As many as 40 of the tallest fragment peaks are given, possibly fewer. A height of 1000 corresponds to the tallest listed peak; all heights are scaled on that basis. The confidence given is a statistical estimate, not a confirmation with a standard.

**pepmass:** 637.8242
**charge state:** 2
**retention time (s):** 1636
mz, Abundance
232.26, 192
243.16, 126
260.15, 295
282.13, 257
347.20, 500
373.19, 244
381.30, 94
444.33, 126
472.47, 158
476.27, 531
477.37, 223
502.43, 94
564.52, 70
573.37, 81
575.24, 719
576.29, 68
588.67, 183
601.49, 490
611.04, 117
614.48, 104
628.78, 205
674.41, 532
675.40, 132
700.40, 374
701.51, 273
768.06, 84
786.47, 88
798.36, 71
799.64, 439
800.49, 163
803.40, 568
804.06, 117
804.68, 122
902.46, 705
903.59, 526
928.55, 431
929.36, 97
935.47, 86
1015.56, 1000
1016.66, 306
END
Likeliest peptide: VC(+57.02)IVEVVEN(+0.98)GR, 98%
Backbone bonds with an ion: 9 of 10; Precursor neutral mass: 1273.634 Da
Peaks accounted for: 232.26 = y2 +GR, 347.20 = y3 +N(+0.98), 476.27 = y4 +E, 575.24 = y5 +V, 674.41 = y6 +V, 803.40 = y7 +E, 902.46 = y8 +V, 1015.56 = y9 +I, 588.67 = y10^2+ +C(+57.02), 260.15 = b2 +VC(+57.02), 373.19 = b3 +I, 601.49 = b5 +VE, 700.40 = b6 +V, 928.55 = b8 +VE, 786.47 = y7-17, 243.16 = b2-17, 444.33 = a4, 573.37 = a5, 628.78 = p-18^2+, 477.37 = y4 isotope, 576.29 = y5 isotope, 675.40 = y6 isotope, 929.36 = b8 isotope, 1016.66 = y9 isotope

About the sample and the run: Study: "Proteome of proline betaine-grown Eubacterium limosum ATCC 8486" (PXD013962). Sample species: Eubacterium limosum. Experimental condition: strain: ATCC 8486; material: cells; medium: defined medium with 50 mM proline betaine; treatment: growth substrate proline betaine. Cleavage enzyme: trypsin. What were the spectra measured on? Orbitrap Fusion. Fragment tolerance: 0.5 m/z.